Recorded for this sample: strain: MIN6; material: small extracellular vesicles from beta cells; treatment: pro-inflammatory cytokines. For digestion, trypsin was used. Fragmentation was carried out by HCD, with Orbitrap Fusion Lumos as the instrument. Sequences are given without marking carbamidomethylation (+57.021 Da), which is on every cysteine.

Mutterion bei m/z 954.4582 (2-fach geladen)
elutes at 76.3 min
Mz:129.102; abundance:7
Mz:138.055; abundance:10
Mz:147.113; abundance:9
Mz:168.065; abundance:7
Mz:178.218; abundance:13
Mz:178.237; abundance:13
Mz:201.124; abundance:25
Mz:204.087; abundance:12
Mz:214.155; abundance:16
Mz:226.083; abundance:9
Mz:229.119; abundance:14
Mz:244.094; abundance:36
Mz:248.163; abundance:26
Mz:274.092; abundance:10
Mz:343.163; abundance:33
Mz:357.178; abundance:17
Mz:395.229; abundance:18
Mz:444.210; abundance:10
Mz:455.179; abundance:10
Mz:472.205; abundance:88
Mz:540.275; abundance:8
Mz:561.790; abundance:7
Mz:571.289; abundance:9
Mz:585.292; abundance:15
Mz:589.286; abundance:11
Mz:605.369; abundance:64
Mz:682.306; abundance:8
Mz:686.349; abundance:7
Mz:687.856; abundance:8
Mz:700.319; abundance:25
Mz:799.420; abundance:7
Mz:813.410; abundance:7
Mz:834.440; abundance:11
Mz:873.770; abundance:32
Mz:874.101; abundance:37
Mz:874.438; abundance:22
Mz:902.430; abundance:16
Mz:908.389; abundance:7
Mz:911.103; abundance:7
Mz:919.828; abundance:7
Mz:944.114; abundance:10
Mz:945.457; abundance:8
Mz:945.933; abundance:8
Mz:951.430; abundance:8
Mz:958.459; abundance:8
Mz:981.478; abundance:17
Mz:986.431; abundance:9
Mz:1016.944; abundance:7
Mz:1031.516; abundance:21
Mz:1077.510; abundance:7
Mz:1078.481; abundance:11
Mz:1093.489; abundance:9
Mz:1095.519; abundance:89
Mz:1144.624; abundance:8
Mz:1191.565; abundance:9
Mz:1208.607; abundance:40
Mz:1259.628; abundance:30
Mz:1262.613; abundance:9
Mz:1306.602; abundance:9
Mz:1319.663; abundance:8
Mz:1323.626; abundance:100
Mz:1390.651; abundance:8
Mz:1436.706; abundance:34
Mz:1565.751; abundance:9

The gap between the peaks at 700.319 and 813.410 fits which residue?
A gap of 113.091 fits leucine or isoleucine (L/I), residue mass 113.084.

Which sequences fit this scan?
1. DINEIDINM[Oxidation]NDPLFTK	99%

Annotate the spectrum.
y_1-H2O = 129.102, y_1 = 147.113, a_2 = 201.124, internal NE-H2O = 226.083, b_2 = 229.119, internal NE = 244.094, y_2 = 248.163, b_3 = 343.163, internal INE = 357.178, y_3 = 395.229, a_4 = 444.210, b_4-NH3 = 455.179, b_4 = 472.205, b_5 = 585.292, y_5 = 605.369, b_6-H2O = 682.306, b_6 = 700.319, b_7 = 813.410, y_7 = 834.440, prec-H2O²⁺ = 945.457, prec-NH3²⁺ = 945.933, y_8 = 981.478, y_9-CH4SO = 1031.516, y_9-H2O = 1077.510, y_9-NH3 = 1078.481, y_9 = 1095.519, y_10-NH3 = 1191.565, y_10 = 1208.607, y_11-CH4SO = 1259.628, y_11-NH3 = 1306.602, y_11 = 1323.626, y_12 = 1436.706, y_13 = 1565.751

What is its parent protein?
Neuroendocrine convertase 2 (Pcsk2, P21661), residues 112 to 127.

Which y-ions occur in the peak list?
y1, y2, y3, y5, y7, y8, y9, y10, y11, y12 and y13.

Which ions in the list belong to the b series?
b2, b3, b4, b5, b6 and b7.